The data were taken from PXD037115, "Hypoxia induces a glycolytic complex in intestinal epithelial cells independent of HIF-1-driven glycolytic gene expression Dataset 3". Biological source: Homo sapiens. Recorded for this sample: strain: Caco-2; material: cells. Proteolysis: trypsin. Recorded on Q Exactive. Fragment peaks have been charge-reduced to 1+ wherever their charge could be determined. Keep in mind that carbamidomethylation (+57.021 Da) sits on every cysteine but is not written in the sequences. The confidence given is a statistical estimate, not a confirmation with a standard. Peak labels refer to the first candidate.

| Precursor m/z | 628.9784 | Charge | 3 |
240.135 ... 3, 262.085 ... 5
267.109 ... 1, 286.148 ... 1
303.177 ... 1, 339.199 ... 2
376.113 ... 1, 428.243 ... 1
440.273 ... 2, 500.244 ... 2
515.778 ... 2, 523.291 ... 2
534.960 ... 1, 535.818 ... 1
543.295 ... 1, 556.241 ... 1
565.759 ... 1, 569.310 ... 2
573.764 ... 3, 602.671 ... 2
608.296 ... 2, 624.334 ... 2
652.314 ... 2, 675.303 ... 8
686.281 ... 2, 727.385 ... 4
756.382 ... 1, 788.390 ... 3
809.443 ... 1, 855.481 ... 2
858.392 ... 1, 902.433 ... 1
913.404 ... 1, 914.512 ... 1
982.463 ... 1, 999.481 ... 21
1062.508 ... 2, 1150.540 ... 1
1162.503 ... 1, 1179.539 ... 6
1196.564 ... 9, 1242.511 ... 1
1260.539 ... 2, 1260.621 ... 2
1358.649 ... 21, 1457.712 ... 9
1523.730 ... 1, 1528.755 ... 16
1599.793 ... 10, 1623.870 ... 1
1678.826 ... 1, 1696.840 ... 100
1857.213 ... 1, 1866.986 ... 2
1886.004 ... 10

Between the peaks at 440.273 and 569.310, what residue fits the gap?
A difference of 129.037 is observed; it matches glutamate (E), residue mass 129.043.

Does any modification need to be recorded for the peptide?
No, nothing to report.

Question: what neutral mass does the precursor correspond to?
The m/z less the proton mass (1.00728), all multiplied by 3, is 1883.913 Da.

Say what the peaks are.
440.273 y3 +HKR
569.310 y4 +E
727.385 y6 +SA
855.481 y7 +K
428.243 y7(2+)
1358.649 y12
1457.712 y13 +V
1528.755 y14 +A
1599.793 y15 +A
1696.840 y16 +P
1678.826 y16-H2O
240.135 int(PAA)
267.109 int(EH)

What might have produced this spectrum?
STPAAVGAMEDKSAEHKR
Estimated probability: 0.99